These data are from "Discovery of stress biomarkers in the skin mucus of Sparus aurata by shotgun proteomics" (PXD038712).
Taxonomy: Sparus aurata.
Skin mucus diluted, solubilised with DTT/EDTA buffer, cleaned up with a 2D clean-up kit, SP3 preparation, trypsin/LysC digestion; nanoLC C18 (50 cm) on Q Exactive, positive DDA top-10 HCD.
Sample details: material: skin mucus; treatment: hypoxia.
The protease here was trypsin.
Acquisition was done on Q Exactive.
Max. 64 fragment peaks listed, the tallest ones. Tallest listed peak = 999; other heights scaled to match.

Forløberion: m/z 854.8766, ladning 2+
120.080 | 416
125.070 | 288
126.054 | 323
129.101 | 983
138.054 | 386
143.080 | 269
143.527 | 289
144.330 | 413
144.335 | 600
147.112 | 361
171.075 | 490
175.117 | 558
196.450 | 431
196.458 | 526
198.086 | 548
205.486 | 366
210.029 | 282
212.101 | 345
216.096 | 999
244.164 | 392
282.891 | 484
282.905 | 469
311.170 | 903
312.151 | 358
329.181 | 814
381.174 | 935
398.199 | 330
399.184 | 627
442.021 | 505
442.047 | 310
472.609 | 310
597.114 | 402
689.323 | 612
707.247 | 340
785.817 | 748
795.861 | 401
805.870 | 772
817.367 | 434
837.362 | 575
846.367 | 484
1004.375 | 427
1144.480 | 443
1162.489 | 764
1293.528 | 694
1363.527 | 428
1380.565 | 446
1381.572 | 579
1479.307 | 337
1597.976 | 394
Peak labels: 198.086 = b2-H2O, 216.096 = b2, 311.170 = b3-H2O, 312.151 = b3-NH3, 329.181 = b3, 398.199 = b4-H2O, 399.184 = b4-NH3, 817.367 = y8, 846.367 = precursor-NH3 2+, 1144.480 = y12-H2O, 1162.489 = y12, 1293.528 = y13, 1363.527 = y14-NH3, 1380.565 = y14, 1381.572 = y14 isotope
Top candidate: QSISMGSSNSHTDSTGL
ID confidence: probable
Theoretical neutral mass: 1707.7370 Da; Precursor mass error: +1.0 ppm; Cleavages seen: 5 of 16; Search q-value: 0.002; Protein's organism: Sparus aurata; Observed mass: 1707.739 Da; Order not fixed by the main ion series: Q1-S2, G6-N9, S10-L17